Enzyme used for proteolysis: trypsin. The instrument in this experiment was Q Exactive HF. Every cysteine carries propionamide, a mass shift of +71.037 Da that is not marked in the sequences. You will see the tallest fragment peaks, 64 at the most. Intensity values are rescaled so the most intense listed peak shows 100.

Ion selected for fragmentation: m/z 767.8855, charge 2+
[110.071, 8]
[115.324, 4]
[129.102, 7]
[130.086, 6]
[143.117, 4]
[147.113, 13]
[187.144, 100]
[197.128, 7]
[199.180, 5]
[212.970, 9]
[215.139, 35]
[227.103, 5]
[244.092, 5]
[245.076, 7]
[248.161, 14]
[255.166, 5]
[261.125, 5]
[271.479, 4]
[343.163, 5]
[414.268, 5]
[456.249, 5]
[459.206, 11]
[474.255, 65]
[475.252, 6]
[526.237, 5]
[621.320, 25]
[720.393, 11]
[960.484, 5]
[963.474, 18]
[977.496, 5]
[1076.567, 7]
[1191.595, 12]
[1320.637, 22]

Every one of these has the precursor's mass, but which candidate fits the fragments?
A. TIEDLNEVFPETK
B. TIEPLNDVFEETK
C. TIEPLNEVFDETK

A
Count the b and y ions that match: 11 for A, 5 for B and 5 for C.

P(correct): 0.99
Labelled peaks: 147.113 y1; 248.161 y2; 474.255 y4; 621.320 y5; 720.393 y6; 963.474 y8; 1076.567 y9; 1191.595 y10; 1320.637 y11; 215.139 b2; 459.206 b4; 129.102 y1-18; 130.086 y1-17; 456.249 y4-18; 197.128 b2-18; 187.144 a2; 227.103 PE internal; 244.092 NE internal; 245.076 ED internal; 343.163 DLN internal